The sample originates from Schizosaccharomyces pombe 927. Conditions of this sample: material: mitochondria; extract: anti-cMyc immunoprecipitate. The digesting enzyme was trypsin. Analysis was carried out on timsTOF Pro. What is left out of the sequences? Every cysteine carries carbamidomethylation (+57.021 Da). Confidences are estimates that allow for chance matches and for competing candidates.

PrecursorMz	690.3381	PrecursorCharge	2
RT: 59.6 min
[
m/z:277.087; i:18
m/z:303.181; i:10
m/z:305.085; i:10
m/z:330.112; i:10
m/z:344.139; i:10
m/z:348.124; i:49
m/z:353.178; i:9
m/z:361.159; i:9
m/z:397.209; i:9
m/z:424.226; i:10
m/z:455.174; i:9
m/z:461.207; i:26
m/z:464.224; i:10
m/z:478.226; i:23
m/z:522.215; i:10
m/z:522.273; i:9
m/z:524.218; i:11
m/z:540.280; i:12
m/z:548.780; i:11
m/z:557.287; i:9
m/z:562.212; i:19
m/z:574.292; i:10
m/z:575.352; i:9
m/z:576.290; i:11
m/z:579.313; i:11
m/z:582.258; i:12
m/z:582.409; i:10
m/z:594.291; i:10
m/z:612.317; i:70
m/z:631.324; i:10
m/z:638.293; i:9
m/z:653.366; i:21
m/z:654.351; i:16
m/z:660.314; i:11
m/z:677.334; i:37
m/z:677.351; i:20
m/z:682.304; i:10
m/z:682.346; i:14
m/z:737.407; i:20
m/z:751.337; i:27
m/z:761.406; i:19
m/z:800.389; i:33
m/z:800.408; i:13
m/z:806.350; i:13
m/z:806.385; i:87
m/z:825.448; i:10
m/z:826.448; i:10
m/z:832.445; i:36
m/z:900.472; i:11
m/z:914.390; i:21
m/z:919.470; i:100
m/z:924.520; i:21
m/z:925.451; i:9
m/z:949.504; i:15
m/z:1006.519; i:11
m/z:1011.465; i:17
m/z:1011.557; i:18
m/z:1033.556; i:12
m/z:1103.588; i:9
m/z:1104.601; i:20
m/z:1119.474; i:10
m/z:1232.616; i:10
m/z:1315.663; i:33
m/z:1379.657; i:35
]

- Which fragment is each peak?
  y2 +QR (303.181), y4 +CL (576.290), y5 +T (677.334), y6 +E (806.385), y7 +I (919.470), y9 +AL (1103.588), b2 +M(ox)E (277.087), b3 +A (348.124), b4 +L (461.207), b5 +I (574.292), y5-NH3 (660.314), b3-H2O (330.112), b4-CH4SO (397.209)

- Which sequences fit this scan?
  M(ox)EALIETCLQR, probability 99%